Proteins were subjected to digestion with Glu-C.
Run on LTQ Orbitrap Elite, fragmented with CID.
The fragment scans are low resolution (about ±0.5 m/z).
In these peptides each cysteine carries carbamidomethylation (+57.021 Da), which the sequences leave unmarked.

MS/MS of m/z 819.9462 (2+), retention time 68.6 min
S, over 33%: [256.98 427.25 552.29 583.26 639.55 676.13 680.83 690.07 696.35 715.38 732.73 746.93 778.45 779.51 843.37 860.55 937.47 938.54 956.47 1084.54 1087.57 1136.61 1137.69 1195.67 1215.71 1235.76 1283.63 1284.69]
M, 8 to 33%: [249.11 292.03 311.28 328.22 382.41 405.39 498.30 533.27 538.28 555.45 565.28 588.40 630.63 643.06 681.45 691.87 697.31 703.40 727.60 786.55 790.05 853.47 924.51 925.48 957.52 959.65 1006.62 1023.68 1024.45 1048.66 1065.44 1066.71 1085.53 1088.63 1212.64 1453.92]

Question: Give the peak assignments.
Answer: 552.29 [y4], 715.38 [y5 +Y], 786.55 [y6 +A], 843.37 [y7 +G], 956.47 [y8 +I], 1084.54 [y9 +K], 1212.64 [y10 +Q], 1283.63 [y11 +A], 691.87 [y12^2 +V], 1453.92 [y13 +A], 727.60 [y13^2], 256.98 [b3 +GQA], 427.25 [b5 +VA], 555.45 [b6 +Q], 853.47 [b9 +KIG], 924.51 [b10 +A], 1087.57 [b11 +Y], 1215.71 [b12 +K], 690.07 [b13^2 +Y], 538.28 [b6-17], 778.45 [b8-18], 328.22 [a4], 957.52 [y8 13C], 1085.53 [y9 13C], 1088.63 [b11 13C], 1284.69 [y11 13C]

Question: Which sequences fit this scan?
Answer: GQAVAQKIGAYKYLE
Est. probability: 0.99

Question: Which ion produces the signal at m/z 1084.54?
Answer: The signal at m/z 1084.54 corresponds to y9, namely the last 9 residues (KIGAYKYLE), charge 1+.

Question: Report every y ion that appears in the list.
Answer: y4, y5, y6, y7, y8, y9, y10, y11, y12 and y13.

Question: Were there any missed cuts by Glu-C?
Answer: Missed cleavages: none.